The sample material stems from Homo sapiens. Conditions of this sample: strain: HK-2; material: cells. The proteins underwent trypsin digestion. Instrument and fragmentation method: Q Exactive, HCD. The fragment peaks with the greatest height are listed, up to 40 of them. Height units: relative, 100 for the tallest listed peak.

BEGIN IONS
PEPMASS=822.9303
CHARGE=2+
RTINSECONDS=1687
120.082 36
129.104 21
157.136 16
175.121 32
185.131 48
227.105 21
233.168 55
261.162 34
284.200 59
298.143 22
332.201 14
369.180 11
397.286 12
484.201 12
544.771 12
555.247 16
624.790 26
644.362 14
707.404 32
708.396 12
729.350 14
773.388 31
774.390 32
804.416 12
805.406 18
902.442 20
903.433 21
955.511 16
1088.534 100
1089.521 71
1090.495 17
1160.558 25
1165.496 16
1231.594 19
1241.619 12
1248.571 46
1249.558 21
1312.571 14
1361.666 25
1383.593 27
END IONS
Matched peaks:
1088.534 → y9
284.200 → b3
185.131 → b2
1248.571 → y10
175.121 → y1
624.790 → y10²⁺
1361.666 → y11
157.136 → a2
397.286 → b4
544.771 → y9²⁺
Sequences that fit:
1. AIVIC(cam)PTDEDLKDR [90%]
Chemical formula: C69H117N19O25S; Monoisotopic mass: 1643.8189 Da; Precursor error: +16.5 ppm; Bonds covered: 5 of 13; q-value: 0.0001; Protein: Heterogeneous nuclear ribonucleoprotein U-like protein 1 (HNRNPUL1, Q9BUJ2); Protein positions: 528-541; Neutral mass: 1643.846 Da